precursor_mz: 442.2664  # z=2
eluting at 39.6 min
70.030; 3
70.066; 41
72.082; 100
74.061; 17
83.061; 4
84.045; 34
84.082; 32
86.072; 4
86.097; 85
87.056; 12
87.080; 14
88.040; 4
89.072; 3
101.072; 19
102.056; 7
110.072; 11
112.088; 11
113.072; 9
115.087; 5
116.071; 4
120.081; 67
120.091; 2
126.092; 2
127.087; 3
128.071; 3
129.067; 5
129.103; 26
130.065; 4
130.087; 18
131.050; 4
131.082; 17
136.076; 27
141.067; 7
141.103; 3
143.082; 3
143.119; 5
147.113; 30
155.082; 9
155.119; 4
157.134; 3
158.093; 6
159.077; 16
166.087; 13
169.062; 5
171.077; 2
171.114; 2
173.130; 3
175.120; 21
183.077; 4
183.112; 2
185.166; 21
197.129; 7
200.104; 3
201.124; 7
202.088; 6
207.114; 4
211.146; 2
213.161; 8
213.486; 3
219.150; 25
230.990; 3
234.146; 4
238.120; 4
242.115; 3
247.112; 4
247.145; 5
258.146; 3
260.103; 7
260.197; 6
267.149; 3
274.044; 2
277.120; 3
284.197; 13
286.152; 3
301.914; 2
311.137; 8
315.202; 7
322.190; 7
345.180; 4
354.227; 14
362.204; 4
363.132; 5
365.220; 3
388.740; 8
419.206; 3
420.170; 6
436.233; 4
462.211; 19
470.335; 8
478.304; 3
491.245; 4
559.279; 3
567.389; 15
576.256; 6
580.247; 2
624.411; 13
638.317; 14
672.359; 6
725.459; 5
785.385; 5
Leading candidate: ASTGPPLIK
P(correct): 99%
Other possibilities: none
Modified residues: none; Formula: C40H70N10O12; Error: +0.9 ppm; Bond coverage: 6 of 8; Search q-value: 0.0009; Protein: Pleckstrin homology domain-containing family A member 2 (PLEKHA2, Q9HB19); Protein's organism: Homo sapiens
Assignments: imm L/I at 86.097 | imm P at 70.066 | imm K-NH3 at 84.082 | y1 at 147.113 | y1-H2O at 129.103 | y1-NH3 at 130.087 | a2 at 131.082 | imm T at 74.061 | b2 at 159.077 | y5 at 567.389 | y7-H2O 2+ at 354.227 | y6 at 624.411 | y5 2+ at 284.197 | y4 at 470.335 | b2-H2O at 141.067 | y2 at 260.197 | y7 at 725.459 | b3-H2O at 242.115 | int GPPL at 365.220
Probable second peptide in the scan: VFFEQSK [z=2] - y2 at 234.146 | b2 at 247.145 | y3 at 362.204 | y4 at 491.245 | y5 at 638.317 | y6 at 785.385

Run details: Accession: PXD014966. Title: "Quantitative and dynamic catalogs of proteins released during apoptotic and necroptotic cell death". Organism of origin: Homo sapiens. The sample: time: 7 h; method: label-free. Peptides were generated by digestion with trypsin. Ion dissociation was performed by HCD.